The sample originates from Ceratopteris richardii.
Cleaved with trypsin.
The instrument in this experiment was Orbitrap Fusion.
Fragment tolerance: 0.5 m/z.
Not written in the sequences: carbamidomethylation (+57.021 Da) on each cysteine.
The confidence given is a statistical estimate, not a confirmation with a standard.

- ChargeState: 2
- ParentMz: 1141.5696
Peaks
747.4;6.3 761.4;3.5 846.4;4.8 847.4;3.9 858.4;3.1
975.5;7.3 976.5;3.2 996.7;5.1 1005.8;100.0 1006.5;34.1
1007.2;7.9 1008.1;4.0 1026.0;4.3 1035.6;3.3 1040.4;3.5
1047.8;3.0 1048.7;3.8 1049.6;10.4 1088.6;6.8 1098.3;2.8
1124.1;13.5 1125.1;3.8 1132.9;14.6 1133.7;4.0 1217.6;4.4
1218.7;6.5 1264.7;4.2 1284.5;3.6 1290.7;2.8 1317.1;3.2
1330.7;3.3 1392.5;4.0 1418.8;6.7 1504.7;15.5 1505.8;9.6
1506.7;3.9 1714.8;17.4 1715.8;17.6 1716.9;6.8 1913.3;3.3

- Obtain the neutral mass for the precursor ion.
  From (m/z − 1.00728) × 2 we get 2281.125 Da.

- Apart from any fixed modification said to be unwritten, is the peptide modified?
  None.

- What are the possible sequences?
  {"QGSPPTPISSLELEVEEWGAR": "confident, 99%"}

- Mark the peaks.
  747.4: y6 | 846.4: y7 | 975.5: y8 | 1088.6: y9 | 1217.6: y10 | 1330.7: y11 | 1504.7: y13 | 1714.8: y15 | 1005.8: y18²⁺ | 761.4: b8-NH3 | 1048.7: b11-NH3 | 1290.7: b13-NH3 | 1418.8: b14-H2O | 1132.9: p-H2O²⁺ | 976.5: y8 M+1 | 1505.8: y13 M+1 | 1715.8: y15 M+1

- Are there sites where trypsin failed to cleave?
  No site was missed.

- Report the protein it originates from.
  SOUL heme-binding protein (KP509_29G063700, A0A8T2R9A1), residues 168 to 188.

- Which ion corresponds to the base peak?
  Peak at m/z 1005.8, assigned y18²⁺: the last 18 residues (PPTPISSLELEVEEWGAR), charge 2+.

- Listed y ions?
  y6, y7, y8, y9, y10, y11, y13, y15 and y18.